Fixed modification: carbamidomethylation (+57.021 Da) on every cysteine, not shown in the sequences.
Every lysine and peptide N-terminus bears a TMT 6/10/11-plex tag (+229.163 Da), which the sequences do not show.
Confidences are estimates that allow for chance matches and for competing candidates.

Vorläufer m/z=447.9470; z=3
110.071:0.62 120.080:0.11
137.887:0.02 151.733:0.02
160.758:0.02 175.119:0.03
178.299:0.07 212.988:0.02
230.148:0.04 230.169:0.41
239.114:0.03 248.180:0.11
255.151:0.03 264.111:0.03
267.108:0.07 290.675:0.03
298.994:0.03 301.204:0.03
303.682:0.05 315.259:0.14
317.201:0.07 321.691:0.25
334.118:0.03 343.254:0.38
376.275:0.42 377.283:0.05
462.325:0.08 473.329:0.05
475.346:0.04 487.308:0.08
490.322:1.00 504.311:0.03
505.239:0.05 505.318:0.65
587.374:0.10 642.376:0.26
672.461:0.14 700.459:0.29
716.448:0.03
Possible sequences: {"LFPLHEK": "secure"}
Elemental formula: C59[13C]8H106N12[15N]2O14
Calculated mass: 1340.8222 Da
Precursor mass error: -2.3 ppm
Bond coverage: 6 of 6
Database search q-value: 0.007
Assigned peaks:
110.071:0.62(immonium H) 120.080:0.11(immonium F)
137.887:0.02(unknown) 151.733:0.02(unknown)
160.758:0.02(unknown) 175.119:0.03(unknown)
178.299:0.07(unknown) 212.988:0.02(unknown)
230.148:0.04(unknown) 230.169:0.41(cleaved tag)
239.114:0.03(internal HE-CO) 248.180:0.11(unknown)
255.151:0.03(unknown) 264.111:0.03(unknown)
267.108:0.07(internal HE) 290.675:0.03(unknown)
298.994:0.03(unknown) 301.204:0.03(unknown)
303.682:0.05(unknown) 315.259:0.14(a(1))
317.201:0.07(unknown) 321.691:0.25(y(3)(2+))
334.118:0.03(unknown) 343.254:0.38(b(1))
376.275:0.42(y(1)) 377.283:0.05(unknown)
462.325:0.08(a(2)) 473.329:0.05(unknown)
475.346:0.04(unknown) 487.308:0.08(y(2)-H2O)
490.322:1.00(b(2)) 504.311:0.03(unknown)
505.239:0.05(unknown) 505.318:0.65(y(2))
587.374:0.10(b(3)) 642.376:0.26(y(3))
672.461:0.14(a(4)) 700.459:0.29(b(4))
716.448:0.03(unknown)

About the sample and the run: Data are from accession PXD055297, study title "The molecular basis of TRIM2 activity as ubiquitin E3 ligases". Species listed for the study: Homo sapiens and Mus musculus. The sample was digested using trypsin. The data were collected using HCD fragmentation.